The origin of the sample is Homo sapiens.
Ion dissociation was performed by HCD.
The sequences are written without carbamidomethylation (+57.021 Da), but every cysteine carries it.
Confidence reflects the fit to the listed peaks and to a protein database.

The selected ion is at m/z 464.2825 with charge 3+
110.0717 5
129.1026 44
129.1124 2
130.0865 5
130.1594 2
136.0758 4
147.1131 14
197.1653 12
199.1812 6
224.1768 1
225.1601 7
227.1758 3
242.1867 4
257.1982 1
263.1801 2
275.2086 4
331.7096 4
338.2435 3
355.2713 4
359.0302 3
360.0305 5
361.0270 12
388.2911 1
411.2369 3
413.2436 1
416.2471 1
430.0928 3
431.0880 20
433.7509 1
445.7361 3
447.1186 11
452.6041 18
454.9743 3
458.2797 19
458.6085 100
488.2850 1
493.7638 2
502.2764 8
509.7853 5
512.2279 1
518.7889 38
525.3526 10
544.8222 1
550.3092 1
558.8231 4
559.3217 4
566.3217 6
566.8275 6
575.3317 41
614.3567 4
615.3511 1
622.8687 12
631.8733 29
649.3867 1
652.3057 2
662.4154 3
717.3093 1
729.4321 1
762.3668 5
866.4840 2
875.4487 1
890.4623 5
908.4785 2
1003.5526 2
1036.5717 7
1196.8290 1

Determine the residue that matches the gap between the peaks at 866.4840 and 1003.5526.
Delta = 137.0686; match: histidine (H) (residue mass 137.0589).

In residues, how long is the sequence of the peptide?
A total of 11 residues.

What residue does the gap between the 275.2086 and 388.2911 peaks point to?
Measured gap 113.0825 versus residue mass 113.0841: a match to leucine or isoleucine (L/I).

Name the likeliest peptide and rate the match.
KILPNYHHLKK
ID confidence: confident, 99%

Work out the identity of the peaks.
- immonium H, 110.0717
- y1-H2O, 129.1026
- y1-NH3, 130.0865
- immonium Y, 136.0758
- y1, 147.1131
- int. IL-CO, 199.1812
- b2-H2O, 224.1768
- b2-NH3, 225.1601
- int. IL, 227.1758
- b2, 242.1867
- y2-H2O, 257.1982
- y4²⁺, 263.1801
- y2, 275.2086
- y5²⁺, 331.7096
- b3-NH3, 338.2435
- b3, 355.2713
- y3, 388.2911
- y6²⁺, 413.2436
- b7²⁺, 433.7509
- p-H2O³⁺, 458.2797
- p-NH3³⁺, 458.6085
- b8-NH3²⁺, 493.7638
- b8²⁺, 502.2764
- int. PNYH, 512.2279
- y8²⁺, 518.7889
- y4, 525.3526
- b9-NH3²⁺, 550.3092
- b9²⁺, 558.8231
- b9²⁺ M+1, 559.3217
- y9²⁺, 575.3317
- b10-NH3²⁺, 614.3567
- b10²⁺, 622.8687
- y10²⁺, 631.8733
- y5, 662.4154
- b6, 729.4321
- int. PNYHHL, 762.3668
- b7, 866.4840
- b8, 1003.5526
- y8, 1036.5717

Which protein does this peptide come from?
Dynactin subunit 6 (DCTN6, O00399), residues 169 to 179.